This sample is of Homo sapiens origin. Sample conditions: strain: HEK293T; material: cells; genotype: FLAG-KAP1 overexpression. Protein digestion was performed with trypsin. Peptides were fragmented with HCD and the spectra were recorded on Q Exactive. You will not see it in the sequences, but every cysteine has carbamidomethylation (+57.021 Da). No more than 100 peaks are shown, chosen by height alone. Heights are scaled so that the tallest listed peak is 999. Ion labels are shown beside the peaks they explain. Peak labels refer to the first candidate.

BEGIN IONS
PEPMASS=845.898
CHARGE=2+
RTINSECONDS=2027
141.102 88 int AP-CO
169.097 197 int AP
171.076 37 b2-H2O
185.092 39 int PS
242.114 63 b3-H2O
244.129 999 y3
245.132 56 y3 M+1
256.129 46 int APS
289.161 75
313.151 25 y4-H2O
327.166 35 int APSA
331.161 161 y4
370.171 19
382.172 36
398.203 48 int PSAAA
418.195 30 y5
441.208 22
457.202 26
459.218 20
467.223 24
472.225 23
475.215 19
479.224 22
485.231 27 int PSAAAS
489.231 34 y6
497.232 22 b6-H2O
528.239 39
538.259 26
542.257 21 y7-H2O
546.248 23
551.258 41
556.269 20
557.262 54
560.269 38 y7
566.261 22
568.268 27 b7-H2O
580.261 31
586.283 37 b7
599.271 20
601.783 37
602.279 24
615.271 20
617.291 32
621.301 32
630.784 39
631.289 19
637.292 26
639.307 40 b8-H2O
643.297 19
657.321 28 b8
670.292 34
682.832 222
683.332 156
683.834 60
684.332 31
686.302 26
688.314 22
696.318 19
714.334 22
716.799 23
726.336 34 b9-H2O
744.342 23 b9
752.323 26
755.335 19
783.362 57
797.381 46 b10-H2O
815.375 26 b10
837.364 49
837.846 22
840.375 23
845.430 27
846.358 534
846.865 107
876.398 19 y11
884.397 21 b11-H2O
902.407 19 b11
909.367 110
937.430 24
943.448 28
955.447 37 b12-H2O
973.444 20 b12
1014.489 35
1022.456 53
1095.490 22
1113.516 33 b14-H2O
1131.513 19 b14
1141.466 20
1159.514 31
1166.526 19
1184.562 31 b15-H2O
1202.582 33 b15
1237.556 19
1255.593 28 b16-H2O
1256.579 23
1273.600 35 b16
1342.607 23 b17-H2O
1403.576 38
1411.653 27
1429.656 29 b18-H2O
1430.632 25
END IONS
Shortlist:
1. STAPSAAASASASAAASSPAG (very high)
Bond coverage: 11 of 20
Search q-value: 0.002
Source protein: Transcription intermediary factor 1-beta (TRIM28, Q13263)
Residues: 33-53
Protein's organism: Homo sapiens
Observed mass: 1689.781 Da
Termini: one end was not made by the enzyme
Order not fixed by the main ion series: S1-A7, S13-A14, P19-G21